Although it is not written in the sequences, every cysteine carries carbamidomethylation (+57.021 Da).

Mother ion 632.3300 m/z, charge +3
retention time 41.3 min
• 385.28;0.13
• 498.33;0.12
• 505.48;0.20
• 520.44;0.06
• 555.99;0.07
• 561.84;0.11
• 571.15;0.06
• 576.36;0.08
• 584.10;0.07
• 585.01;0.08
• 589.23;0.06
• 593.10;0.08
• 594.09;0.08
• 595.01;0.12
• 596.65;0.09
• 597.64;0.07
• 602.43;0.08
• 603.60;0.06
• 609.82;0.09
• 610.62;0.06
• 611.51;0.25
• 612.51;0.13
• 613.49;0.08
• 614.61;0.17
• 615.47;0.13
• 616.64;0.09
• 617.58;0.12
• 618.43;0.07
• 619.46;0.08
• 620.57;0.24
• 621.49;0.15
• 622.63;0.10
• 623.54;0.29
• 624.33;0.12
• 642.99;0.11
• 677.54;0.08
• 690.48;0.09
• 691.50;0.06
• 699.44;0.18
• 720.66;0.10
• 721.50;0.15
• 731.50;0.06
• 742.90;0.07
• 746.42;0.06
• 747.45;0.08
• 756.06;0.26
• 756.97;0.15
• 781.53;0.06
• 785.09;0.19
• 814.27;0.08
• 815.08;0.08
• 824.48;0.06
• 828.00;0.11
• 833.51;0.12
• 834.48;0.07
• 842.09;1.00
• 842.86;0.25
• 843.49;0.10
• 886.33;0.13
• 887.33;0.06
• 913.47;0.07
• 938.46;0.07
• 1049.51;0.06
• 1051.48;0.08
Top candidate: RGGNNNGSEPSDVIIPLR
Conf.: fairly high
Elemental formula: C78H131N27O28
Theoretical neutral mass: 1893.9657 Da
Error: +1.3 ppm
Share of listed intensity explained: 18%
Cleavages seen: 3 of 17
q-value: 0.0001
Protein match: Ephrin-B2 (Efnb2, P52800)
Protein positions: 280-297
Observed mass: 1893.968 Da
Residues whose order the peaks leave open: R1-E9, P10-V13, I15-R18
Peak labels: y4 498.33; y5 611.51; y9²⁺ 505.48; b9 886.33; b13²⁺ 642.99; y3 or b4 385.28; y14²⁺ or b15²⁺ 756.06; y5 13C 612.51; b9 13C 887.33

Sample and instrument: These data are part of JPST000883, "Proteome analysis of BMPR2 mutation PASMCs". The biological source of the sample is Mus musculus. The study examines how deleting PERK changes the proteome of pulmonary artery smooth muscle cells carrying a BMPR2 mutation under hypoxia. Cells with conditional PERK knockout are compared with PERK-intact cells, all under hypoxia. Recorded for this sample: material: pulmonary artery smooth muscle cells; treatment: hypoxia. The protein sample was treated with trypsin for digestion. Instrument used: Orbitrap Fusion ETD. Fragments were measured at unit resolution, so match them within 0.5 m/z.